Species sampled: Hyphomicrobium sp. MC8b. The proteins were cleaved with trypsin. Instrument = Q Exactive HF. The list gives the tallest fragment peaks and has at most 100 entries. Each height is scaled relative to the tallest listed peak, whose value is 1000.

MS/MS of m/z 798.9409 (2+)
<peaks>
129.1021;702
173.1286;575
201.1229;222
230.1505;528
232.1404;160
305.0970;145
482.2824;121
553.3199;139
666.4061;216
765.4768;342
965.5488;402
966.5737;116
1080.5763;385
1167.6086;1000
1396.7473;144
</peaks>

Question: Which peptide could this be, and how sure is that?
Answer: TVTKSDAEVIAHIGR, 99%

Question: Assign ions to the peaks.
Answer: y2 at 232.14 | y4 at 482.28 | y5 at 553.32 | y6 at 666.41 | y7 at 765.48 | y9 at 965.55 | y10 at 1080.58 | y11 at 1167.61 | y13 at 1396.75 | b2 at 201.12 | a2 at 173.13 | TK internal at 230.15

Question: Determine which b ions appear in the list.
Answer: b2.

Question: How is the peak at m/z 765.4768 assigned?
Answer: The peak at m/z 765.4768 is y7: the last 7 residues (VIAHIGR), charge 1+.

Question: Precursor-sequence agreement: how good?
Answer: The error is +2.6 ppm, given a calculated m/z of 798.9388.